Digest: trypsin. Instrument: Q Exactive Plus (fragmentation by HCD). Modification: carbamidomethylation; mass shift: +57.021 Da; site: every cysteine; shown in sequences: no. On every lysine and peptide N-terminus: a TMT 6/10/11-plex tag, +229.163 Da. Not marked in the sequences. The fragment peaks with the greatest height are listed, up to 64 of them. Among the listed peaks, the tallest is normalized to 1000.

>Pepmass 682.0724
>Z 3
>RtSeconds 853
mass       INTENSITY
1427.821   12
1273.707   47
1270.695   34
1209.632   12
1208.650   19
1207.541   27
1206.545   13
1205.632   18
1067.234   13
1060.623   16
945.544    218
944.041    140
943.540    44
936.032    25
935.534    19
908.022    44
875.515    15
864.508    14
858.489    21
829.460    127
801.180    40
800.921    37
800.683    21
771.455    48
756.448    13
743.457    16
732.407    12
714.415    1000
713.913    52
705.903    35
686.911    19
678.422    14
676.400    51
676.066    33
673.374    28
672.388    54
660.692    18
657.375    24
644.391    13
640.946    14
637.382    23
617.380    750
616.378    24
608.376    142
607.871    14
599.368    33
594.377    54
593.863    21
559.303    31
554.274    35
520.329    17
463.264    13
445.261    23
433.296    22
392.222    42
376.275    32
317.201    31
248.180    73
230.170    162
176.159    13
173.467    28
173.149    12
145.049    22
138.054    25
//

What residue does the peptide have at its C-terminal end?
Lysine [K].

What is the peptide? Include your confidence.
SQNLVSKPDPSGK, probability 99%

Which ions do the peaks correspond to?
  230.170 cleaved tag
  317.201 b1
  376.275 y1
  433.296 y2
  445.261 b2
  520.329 y3
  559.303 b3
  593.863 y7++
  599.368 y4-H2O
  608.376 b7++
  617.380 y4
  637.382 y8++
  644.391 a4
  657.375 SKPD internal
  672.388 b4
  676.066 precursor-H2O+++
  676.400 precursor-NH3+++
  686.911 y9++
  705.903 b9-NH3++
  714.415 b9++
  732.407 y5
  743.457 y10++
  771.455 b5
  829.460 y6
  858.489 b6
  864.508 y12++
  1427.821 b9

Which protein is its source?
Xylulose kinase (CTHT_0022560, G0S4E8, Chaetomium thermophilum), residues 447 to 459.

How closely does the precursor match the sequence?
The computed m/z is 682.0717; the error is therefore +1.0 ppm.

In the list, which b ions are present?
b1, b2, b3, b4, b5, b6, b7 and b9.

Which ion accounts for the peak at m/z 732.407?
m/z 732.407 is y5: the last 5 residues (DPSGK), charge 1+.